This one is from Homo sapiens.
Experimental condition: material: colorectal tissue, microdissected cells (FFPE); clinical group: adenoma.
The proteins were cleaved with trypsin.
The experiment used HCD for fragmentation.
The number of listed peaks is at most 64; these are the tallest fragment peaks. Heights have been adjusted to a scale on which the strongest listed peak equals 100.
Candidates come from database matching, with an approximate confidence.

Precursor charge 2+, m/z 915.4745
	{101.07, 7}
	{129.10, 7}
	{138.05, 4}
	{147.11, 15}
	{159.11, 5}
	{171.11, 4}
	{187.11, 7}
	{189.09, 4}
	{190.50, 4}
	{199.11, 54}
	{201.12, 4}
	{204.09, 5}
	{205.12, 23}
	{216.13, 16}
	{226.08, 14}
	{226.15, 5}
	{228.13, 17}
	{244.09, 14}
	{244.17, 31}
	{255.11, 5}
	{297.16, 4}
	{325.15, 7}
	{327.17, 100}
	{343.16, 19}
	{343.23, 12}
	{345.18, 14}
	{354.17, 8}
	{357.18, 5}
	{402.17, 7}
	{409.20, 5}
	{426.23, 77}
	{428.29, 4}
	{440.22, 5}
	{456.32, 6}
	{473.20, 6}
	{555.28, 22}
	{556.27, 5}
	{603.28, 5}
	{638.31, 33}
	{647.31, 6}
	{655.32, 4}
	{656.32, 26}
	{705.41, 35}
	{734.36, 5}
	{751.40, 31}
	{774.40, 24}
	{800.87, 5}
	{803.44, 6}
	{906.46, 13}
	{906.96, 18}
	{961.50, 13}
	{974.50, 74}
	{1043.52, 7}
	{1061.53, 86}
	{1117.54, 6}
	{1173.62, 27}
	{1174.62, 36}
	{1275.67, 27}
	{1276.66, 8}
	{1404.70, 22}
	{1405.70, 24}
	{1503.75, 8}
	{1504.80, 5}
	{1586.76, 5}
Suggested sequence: (+42.01)-GVQVETISPGDGRTFPK (prob. 99%)
Elemental formula: C80H128N22O27
Error: +1.4 ppm
Share of listed intensity explained: 72%
Protein: Peptidyl-prolyl cis-trans isomerase FKBP1A (FKBP1A, P62942)
Residues: 2-18
Marked peaks:
  147.11 y(1)
  244.17 y(2)
  705.41 y(6)
  974.50 y(9)
  1061.53 y(10)
  1174.62 y(11)
  1275.67 y(12)
  1404.70 y(13)
  1503.75 y(14)
  199.11 b(2)
  327.17 b(3)
  426.23 b(4)
  555.28 b(5)
  656.32 b(6)
  1586.76 b(15)
  129.10 y(1)-18
  226.15 y(2)-18
  1043.52 y(10)-18
  409.20 b(4)-17
  638.31 b(6)-18
  751.40 b(7)-18
  171.11 a(2)
  906.46 parent-18^2
  906.96 parent-17^2
  201.12 IS internal
  228.13 VQ internal
  357.18 QVE internal
  101.07 imm(Q)
  1405.70 y(13) 13C